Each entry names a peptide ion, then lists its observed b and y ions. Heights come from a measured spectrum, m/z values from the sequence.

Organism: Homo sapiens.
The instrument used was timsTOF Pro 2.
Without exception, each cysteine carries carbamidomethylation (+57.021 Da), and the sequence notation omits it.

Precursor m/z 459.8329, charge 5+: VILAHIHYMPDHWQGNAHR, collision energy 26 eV
312.178 | 68 (y2)
554.279 | 88 (y5)
682.338 | 54 (y6)
756.333 | 100 (y12++)
824.863 | 67 (y13++)
868.417 | 52 (y7)
1005.476 | 82 (y8)
1217.556 | 53 (y10)
1348.596 | 9 (y11)

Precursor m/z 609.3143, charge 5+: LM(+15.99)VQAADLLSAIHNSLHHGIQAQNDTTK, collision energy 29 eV
248.160 | 100 (y2)
360.195 | 91 (b3)
453.220 | 93 (y8++)
464.235 | 59 (y4)
488.254 | 68 (b4)
559.291 | 18 (b5)
578.278 | 78 (y5)
606.802 | 86 (y11++)
630.328 | 87 (b6)
706.337 | 88 (y6)
745.355 | 63 (b7)
858.439 | 63 (b8)
900.940 | 80 (y16++)
905.432 | 60 (y8)
1075.538 | 42 (y10)
1207.115 | 97 (y22++)
1349.656 | 78 (y12)

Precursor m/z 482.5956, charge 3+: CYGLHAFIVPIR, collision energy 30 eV
324.101 | 100 (b2)
381.123 | 72 (b3)
385.256 | 65 (y3)
476.790 | 77 (y8++)
484.324 | 55 (y4)
561.843 | 36 (y10++)
597.408 | 51 (y5)
631.266 | 48 (b5)
643.374 | 48 (y11++)
702.303 | 44 (b6)
744.477 | 36 (y6)
815.514 | 59 (y7)
962.455 | 44 (b8)